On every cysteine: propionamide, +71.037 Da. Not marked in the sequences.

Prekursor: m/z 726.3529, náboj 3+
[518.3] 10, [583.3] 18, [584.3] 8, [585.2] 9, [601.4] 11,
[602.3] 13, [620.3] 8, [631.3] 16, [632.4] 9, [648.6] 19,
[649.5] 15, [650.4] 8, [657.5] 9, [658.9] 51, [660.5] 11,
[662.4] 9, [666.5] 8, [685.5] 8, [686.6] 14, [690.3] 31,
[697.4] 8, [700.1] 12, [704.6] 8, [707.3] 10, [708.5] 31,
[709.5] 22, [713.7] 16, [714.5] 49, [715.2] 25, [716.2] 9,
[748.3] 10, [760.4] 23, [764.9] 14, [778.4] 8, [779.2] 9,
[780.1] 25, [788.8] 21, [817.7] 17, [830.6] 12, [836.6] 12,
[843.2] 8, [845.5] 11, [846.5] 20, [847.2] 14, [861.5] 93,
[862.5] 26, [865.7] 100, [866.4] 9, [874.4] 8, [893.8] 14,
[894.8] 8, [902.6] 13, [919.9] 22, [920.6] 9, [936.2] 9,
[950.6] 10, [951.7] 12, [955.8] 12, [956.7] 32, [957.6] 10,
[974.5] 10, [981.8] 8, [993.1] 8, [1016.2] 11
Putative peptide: EMINLMNENNLTELEIEK, probability 0.99
Modified residues: none
Error: -1.1 ppm
Share of listed intensity explained: 37%
Bonds covered: 10 of 17
Neutral mass: 2176.037 Da
Order taken from the database: E1-I3, M6-N7, E8-N10, E15-I16, E17-K18
Peak assignments:
[518.3] 10 (y4), [583.3] 18 (b5-H2O), [584.3] 8 (b5-H2O isotope), [585.2] 9 (unknown), [601.4] 11 (b5),
[602.3] 13 (unknown), [620.3] 8 (unknown), [631.3] 16 (y5), [632.4] 9 (unknown), [648.6] 19 (unknown),
[649.5] 15 (unknown), [650.4] 8 (unknown), [657.5] 9 (unknown), [658.9] 51 (b11++), [660.5] 11 (unknown),
[662.4] 9 (unknown), [666.5] 8 (y11++), [685.5] 8 (unknown), [686.6] 14 (unknown), [690.3] 31 (unknown),
[697.4] 8 (unknown), [700.1] 12 (unknown), [704.6] 8 (unknown), [707.3] 10 (unknown), [708.5] 31 (unknown),
[709.5] 22 (unknown), [713.7] 16 (unknown), [714.5] 49 (y12-H2O++ or b6-H2O), [715.2] 25 (unknown), [716.2] 9 (unknown),
[748.3] 10 (unknown), [760.4] 23 (y6), [764.9] 14 (unknown), [778.4] 8 (unknown), [779.2] 9 (unknown),
[780.1] 25 (unknown), [788.8] 21 (y13++), [817.7] 17 (unknown), [830.6] 12 (b14++), [836.6] 12 (unknown),
[843.2] 8 (unknown), [845.5] 11 (y14++), [846.5] 20 (b7), [847.2] 14 (unknown), [861.5] 93 (y7),
[862.5] 26 (y7 isotope), [865.7] 100 (unknown), [866.4] 9 (unknown), [874.4] 8 (unknown), [893.8] 14 (unknown),
[894.8] 8 (unknown), [902.6] 13 (y15++), [919.9] 22 (unknown), [920.6] 9 (unknown), [936.2] 9 (unknown),
[950.6] 10 (unknown), [951.7] 12 (b16++), [955.8] 12 (unknown), [956.7] 32 (unknown), [957.6] 10 (unknown),
[974.5] 10 (y8), [981.8] 8 (unknown), [993.1] 8 (unknown), [1016.2] 11 (unknown)

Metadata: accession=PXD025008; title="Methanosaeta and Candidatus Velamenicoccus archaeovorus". Recorded for this sample: run type: fraction series; organism: Methanosaeta and Candidatus Velamenicoccus archaeovorus (enrichment culture); material: cells; medium: methanogenic medium with limonene as carbon source; extract: 10 000 S pellet (10kS cells); fraction: gel slice 10. The protease here was trypsin. Fragment spectra were generated by CID and measured on LTQ Orbitrap Velos. Fragment tolerance: 0.5 m/z.